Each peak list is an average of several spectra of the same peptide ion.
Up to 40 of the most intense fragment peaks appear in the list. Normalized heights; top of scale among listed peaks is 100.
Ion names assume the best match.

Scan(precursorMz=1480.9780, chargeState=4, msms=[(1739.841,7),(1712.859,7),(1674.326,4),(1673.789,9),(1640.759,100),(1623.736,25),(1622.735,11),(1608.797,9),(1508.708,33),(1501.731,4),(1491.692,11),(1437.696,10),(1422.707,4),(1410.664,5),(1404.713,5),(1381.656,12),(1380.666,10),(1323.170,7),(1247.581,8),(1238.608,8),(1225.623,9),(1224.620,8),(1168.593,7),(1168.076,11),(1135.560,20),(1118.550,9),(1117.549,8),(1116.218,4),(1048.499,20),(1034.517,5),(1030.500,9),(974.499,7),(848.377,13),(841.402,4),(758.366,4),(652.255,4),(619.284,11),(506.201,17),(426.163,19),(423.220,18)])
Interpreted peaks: y4 (506.201), y5 +I (619.284), y15 (1640.759), y16 +V (1739.841), b3 +DYF (426.163), b5 +PE (652.255), b7 +PV (848.377), b9 +TV (1048.499), b26++ (1380.666), y15-H2O (1622.735), y15-NH3 (1623.736), b9-H2O (1030.500), internal-PEPV (423.220)
Leading candidate: DYFPEPVTVSWNSGALTSGVHTFPAVLQSSGLYSLSSVVTVPSSSLGTQTYIC[Carbamidomethyl]NVN, probability 0.60

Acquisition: Precursor fragmentation: HCD.